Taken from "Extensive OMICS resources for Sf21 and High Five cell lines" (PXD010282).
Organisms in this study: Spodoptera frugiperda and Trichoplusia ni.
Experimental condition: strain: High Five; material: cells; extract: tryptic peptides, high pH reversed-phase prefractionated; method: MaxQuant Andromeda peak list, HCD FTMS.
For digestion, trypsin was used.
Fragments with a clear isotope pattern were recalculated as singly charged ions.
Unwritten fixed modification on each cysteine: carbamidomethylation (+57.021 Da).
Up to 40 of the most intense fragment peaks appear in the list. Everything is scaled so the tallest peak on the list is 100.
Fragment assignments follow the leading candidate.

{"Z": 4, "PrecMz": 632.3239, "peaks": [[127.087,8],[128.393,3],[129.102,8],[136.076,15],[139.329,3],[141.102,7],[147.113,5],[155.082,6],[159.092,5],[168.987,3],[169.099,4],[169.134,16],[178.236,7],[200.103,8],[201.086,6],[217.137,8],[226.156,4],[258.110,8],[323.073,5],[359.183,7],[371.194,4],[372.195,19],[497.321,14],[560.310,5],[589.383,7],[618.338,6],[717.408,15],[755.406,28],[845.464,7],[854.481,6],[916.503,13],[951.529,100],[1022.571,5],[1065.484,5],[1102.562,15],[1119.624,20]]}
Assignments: 497.321 [y4], 755.406 [y6], 854.481 [y7], 951.529 [y8], 1022.571 [y9], 1119.624 [y10], 560.310 [y10++], 155.082 [b2], 127.087 [a2], 141.102 [int(AP-CO)], 169.099 [int(AP)], 200.103 [int(QA)], 201.086 [int(AE)], 226.156 [int(KP)], 258.110 [int(ADA)], 159.092 [Imm-W]
Proposed peptides:
- GPWNKPQADAEAAAPAPVEEPKPR, strong
PTMs: none | Elemental formula: C112H172N32O35 | Precursor mass error: +0.1 ppm | Share of listed intensity explained: 58% | Bond coverage: 7 of 23 | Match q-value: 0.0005 | Protein: Protein CDV3 homolog (LOC113504094, A0A7E5WMP0) | Protein's organism: Trichoplusia ni | Precursor neutral mass: 2525.266 Da